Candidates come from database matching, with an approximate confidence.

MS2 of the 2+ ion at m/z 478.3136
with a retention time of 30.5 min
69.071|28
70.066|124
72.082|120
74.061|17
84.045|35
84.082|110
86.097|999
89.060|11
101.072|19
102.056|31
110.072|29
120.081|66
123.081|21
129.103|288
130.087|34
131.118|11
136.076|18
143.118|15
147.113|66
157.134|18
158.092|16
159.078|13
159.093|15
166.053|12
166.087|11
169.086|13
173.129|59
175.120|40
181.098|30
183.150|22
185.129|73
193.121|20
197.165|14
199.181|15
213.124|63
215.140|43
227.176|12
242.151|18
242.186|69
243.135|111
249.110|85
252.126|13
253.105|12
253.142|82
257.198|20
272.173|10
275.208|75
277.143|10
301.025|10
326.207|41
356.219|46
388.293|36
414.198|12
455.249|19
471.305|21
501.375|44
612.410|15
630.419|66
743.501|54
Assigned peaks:
mz,ion
147.113,y1 +K
275.208,y2 +K
388.293,y3 +L
501.375,y4 +I
630.419,y5 +E
743.501,y6 +L
213.124,b2 +[Formyl]-AI
326.207,b3 +L
455.249,b4 +E
129.103,y1-H2O
130.087,y1-NH3
257.198,y2-H2O
612.410,y5-H2O
185.129,a2
199.181,int(IL-CO)
215.140,int(LE-CO)
227.176,int(IL)
242.186,int(LK)
243.135,int(LE)
356.219,int(ILE)
84.045,immonium E-H2O
84.082,immonium K-NH3
86.097,immonium L/I
102.056,immonium E
Top candidate: [Formyl]-AILEILKK
Chance of being right: 0.85
Other possibilities: none found
Modified residues: formylation on the N-terminus
Chemical formula: C45H82N10O12
Calculated mass: 954.6114 Da
Precursor error: +1.3 ppm
Cleavages seen: 6 of 7
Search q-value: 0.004
Neutral mass: 954.613 Da
Stretches of unproven order: A1-I2

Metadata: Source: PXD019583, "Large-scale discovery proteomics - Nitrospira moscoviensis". The origin of the sample is Nitrospira moscoviensis. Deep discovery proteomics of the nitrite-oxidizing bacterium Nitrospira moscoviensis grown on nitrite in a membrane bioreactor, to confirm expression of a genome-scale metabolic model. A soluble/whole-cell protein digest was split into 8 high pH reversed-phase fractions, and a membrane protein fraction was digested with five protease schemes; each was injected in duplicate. Soluble proteins: bead/sonication lysis, TCA precipitation, urea, DTT/IAM, trypsin, high pH RP fractionation (8 fractions). Membranes: French press, ultracentrifugation, DDM solubilisation, LysC/trypsin/chymotrypsin digests, Oasis HLB. Nano-LC DDA on Q Exactive Plus, duplicate injections. Recorded for this sample: strain: M-1; genome: NZ_CP011801.1; material: cells; medium: NOB mineral salts medium with nitrite; setting: membrane bioreactor, steady state; extract: membrane protein fraction (DDM solubilised). The peptides result from digestion with trypsin.